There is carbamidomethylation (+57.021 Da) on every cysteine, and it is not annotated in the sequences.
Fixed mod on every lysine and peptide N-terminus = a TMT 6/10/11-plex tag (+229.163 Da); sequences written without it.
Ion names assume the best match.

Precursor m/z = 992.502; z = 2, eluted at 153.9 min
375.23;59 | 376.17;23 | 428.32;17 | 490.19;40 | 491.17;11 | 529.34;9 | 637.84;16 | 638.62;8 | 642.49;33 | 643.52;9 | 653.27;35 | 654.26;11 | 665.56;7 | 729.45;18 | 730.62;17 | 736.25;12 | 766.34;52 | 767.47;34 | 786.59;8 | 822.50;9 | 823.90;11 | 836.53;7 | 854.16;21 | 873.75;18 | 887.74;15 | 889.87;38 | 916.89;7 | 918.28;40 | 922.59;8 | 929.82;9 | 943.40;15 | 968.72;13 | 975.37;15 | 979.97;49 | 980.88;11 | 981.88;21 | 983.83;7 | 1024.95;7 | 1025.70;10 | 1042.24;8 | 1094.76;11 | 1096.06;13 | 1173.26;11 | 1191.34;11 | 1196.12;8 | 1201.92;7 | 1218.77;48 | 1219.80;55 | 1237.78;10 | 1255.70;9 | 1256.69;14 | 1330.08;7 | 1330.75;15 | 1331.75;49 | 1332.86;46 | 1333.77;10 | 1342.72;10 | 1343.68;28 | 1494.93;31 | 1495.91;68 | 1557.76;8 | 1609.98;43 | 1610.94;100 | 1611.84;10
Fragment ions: 375.23 y4, 766.34 y7, 1331.75 b11, 1218.77 b10, 1332.86 b11 iso1, 1609.98 b13, 490.19 y5, 653.27 y6, 642.49 b4, 1494.93 b12, 729.45 b5, 428.32 b2, 491.17 y5 iso1, 654.26 y6 iso1, 1342.72 y13, 643.52 b4 iso1, 529.34 b3, 786.59 b6
Peptide matches:
- VVTISGPDGYIYDPAGM - 0.99
Elemental formula: C87[13C]4H139N18[15N]O28S; Monoisotopic mass: 1982.9862 Da; Intensity explained: 38%; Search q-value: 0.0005; Precursor neutral mass: 1982.989 Da; Termini: one end was not made by the enzyme

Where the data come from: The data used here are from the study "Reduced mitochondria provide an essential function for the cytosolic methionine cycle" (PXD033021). Sample origin: Paratrimastix pyriformis. enzyme=trypsin. The spectra come from Orbitrap Fusion, and fragmentation was by CID. The fragment scans are low resolution (about ±0.5 m/z).